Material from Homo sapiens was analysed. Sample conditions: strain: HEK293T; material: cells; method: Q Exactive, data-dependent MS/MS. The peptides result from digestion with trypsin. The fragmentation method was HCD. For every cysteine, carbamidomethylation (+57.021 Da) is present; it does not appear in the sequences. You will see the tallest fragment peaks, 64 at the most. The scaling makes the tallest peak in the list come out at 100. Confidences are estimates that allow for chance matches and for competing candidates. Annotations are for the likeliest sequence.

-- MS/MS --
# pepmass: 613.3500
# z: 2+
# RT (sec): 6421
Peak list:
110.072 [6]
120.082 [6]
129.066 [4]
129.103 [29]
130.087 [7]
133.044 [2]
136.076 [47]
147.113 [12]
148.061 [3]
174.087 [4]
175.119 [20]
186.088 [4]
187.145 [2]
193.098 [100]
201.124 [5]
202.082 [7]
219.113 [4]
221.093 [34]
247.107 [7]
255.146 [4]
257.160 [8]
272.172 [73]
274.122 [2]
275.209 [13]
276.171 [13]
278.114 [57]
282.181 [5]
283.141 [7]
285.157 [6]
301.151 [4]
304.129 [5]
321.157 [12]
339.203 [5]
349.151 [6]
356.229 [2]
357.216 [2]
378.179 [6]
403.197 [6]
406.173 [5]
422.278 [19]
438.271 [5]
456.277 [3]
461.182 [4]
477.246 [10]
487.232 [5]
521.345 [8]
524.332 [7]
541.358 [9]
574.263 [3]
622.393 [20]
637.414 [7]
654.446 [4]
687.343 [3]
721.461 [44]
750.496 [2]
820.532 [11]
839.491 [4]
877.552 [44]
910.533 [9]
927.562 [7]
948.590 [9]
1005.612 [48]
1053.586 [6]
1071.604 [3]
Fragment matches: y1 +K (147.113), y2 +K (275.209), y3 +F (422.278), y4 +V (521.345), y5 +T (622.393), y6 +V (721.461), y7 +V (820.532), y8 +G (877.552), y9 +A (948.590), y10 +G (1005.612), b2 +GY (221.093), b3 +G (278.114), b4 +A (349.151), b5 +G (406.173), y1-H2O (129.103), y1-NH3 (130.087), b6-H2O (487.232), b8-H2O (687.343), a2 (193.098), a4 (321.157), a5 (378.179), internal GA (129.066), internal GAG (186.088), internal VT (201.124), internal FK (276.171), internal GAGV (285.157), internal GVVT (357.216), imm. F (120.082), imm. Y (136.076)
Peptide call: GYGAGVVTVFKK
Confidence in the match: 99%
Calculated monoisotopic mass: 1224.6867 Da | Intensity explained: 69% | Protein match: ADP-ribosylhydrolase ARH3 (ADPRS, Q9NX46) | Position in protein: 115-126 | Taxon: Homo sapiens | Order not shown by the fragments: G1-Y2